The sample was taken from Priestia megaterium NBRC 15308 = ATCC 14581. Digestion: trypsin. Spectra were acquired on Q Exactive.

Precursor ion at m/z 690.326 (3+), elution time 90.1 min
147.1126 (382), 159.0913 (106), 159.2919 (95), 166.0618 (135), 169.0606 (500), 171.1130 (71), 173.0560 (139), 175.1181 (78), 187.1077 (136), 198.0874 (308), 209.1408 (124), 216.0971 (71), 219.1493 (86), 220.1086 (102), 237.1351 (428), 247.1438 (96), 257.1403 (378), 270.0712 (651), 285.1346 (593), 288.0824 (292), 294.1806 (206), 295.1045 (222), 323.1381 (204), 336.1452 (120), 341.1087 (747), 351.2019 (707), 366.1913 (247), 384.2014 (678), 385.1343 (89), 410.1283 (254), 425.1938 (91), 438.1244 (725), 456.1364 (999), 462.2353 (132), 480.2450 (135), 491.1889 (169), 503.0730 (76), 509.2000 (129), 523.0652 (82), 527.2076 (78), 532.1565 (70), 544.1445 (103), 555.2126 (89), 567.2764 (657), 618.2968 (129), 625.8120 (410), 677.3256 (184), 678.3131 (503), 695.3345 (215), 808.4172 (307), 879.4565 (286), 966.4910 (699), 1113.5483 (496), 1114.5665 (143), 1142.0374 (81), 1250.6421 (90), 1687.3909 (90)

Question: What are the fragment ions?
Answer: y1 at 147.1126 | b2-H2O at 169.0606 | internal GD at 173.0560 | internal VH-CO at 209.1408 | a3 at 216.0971 | internal VF-CO at 219.1493 | internal VH at 237.1351 | internal VF at 247.1438 | internal HF-CO at 257.1403 | internal HF at 285.1346 | internal GDD at 288.0824 | y2 at 294.1806 | b4-H2O at 341.1087 | y3 at 351.2019 | internal FVH at 384.2014 | b5-H2O at 456.1364 | y4-H2O at 462.2353 | y4 at 480.2450 | y5 at 567.2764 | y11++ at 625.8120 | y6-H2O at 677.3256 | y6-NH3 at 678.3131 | y6 at 695.3345 | y7 at 808.4172 | y8 at 879.4565 | y9 at 966.4910 | y10 at 1113.5483

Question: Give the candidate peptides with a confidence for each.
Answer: EGGDDVFVHFSAIQSEGFK
Certainty: confident

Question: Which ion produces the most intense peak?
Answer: That's b5-H2O at m/z 456.1364, in other words the first 5 residues (EGGDD), charge 1+ after loss of water.